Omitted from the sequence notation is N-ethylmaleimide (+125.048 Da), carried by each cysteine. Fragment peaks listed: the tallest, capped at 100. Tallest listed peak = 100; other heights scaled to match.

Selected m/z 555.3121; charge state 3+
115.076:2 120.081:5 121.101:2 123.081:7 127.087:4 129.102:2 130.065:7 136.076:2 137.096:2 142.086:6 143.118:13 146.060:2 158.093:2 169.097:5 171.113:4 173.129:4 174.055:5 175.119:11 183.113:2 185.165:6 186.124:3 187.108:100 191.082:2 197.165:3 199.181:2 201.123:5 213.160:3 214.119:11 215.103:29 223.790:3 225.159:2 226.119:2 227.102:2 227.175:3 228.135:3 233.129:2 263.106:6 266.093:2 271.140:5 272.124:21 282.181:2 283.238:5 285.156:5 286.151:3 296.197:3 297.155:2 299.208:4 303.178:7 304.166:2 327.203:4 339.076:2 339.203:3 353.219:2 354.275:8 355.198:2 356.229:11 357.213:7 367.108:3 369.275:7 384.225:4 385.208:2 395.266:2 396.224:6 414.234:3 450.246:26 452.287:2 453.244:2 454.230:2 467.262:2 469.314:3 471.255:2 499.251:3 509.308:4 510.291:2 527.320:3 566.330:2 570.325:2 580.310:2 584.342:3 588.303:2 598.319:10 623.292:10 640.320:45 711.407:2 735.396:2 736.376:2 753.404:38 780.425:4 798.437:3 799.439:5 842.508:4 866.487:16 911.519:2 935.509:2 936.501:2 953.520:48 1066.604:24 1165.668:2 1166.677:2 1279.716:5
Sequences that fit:
1. DVGIGGVISLLW[Trp->Kynurenin]FQR (strong)
Modified residues: oxidation to kynurenine on W12 | Elemental formula: C77H122N20O21 | Monoisotopic mass: 1662.9093 Da | Explained intensity: 73% | Cleavages seen: 12 of 14 | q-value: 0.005 | Order not shown by the fragments: D1-V2
Fragment assignments: F immonium at 120.081, int(GI-CO) at 143.118, y1-NH3+ at 158.093, int(GI) at 171.113, int(IS-CO) at 173.129, y1+ at 175.119, int(IS-H2O) at 183.113, int(VI-CO) at 185.165, a2+ at 187.108, int(LL-CO) at 199.181, int(IS) at 201.123, int(VI) at 213.160, int(GGV) at 214.119, b2+ at 215.103, int(LL) at 227.175, int(GIG) at 228.135, b3+ at 272.124, int(GIGG) at 285.156, y2-NH3+ at 286.151, y2+ at 303.178, int(LW[Trp->Kynurenin]) at 304.166, int(VGIG) at 327.203, a4+ at 357.213, b4+ at 385.208, y3+ at 450.246, a6+ at 471.255, b6+ at 499.251, a7+ at 570.325, b7-H2O+ at 580.310, b7+ at 598.319, y4-NH3+ at 623.292, y4+ at 640.320, b8+ at 711.407, y5-NH3+ at 736.376, y5+ at 753.404, b9-H2O+ at 780.425, b9+ at 798.437, y6+ at 866.487, b10+ at 911.519, y7-H2O+ at 935.509, y7-NH3+ at 936.501, y7+ at 953.520, y8+ at 1066.604, y9+ at 1165.668, y9+ 13C at 1166.677, y11+ at 1279.716

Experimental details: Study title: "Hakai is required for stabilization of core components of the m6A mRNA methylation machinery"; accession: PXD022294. Sample species: Drosophila melanogaster. Experimental condition: strain: S2R+; material: cells; genotype: control knockdown (lacZ dsRNA). The digestion used trypsin. The fragmentation method was HCD, and the measurements were made on Q Exactive Plus.